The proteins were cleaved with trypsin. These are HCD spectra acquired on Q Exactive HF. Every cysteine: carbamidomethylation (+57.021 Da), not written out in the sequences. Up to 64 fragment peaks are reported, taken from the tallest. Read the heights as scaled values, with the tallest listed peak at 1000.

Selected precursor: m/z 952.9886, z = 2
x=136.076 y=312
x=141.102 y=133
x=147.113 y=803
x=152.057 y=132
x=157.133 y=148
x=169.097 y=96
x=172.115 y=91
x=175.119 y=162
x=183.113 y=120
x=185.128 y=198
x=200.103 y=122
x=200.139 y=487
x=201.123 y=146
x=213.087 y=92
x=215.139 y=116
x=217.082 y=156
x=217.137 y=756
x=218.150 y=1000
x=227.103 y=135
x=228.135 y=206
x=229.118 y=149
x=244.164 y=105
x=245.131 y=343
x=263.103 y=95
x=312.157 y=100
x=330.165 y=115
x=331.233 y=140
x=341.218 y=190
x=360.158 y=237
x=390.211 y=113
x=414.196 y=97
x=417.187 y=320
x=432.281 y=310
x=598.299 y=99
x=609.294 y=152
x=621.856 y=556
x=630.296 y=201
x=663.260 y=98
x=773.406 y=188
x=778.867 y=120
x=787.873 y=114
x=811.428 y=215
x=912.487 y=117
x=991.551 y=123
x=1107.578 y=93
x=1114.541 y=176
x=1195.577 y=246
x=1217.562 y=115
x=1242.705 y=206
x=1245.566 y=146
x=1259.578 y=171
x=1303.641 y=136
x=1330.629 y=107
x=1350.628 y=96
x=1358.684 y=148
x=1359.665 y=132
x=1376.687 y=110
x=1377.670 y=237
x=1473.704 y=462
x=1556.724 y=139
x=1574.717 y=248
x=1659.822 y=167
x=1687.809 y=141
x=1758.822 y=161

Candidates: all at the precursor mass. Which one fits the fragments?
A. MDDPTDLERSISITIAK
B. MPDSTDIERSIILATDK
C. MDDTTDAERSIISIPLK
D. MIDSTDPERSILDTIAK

The peptide is MIDSTDPERSILDTIAK (D).

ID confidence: near certain
What each peak is:
y2	218.15
y1	147.11
a2	217.14
y11^2	621.86
y2-H2O	200.14
b13	1473.70
b2	245.13
y4	432.28
b14	1574.72
b3	360.16
y11	1242.71
internal IA	185.13
y14^2	773.41
a15	1659.82
internal TD	217.08
internal ID	229.12
internal IA-CO	157.13
b12	1358.68
y2-NH3	201.12
b11	1245.57
b15	1687.81
y3	331.23
b14-H2O	1556.72
internal PE	227.10
b14-H2O^2	778.87
internal TI	215.14
internal LDT	330.17
b14^2	787.87
internal LDT-H2O	312.16
b6	663.26
internal DP	213.09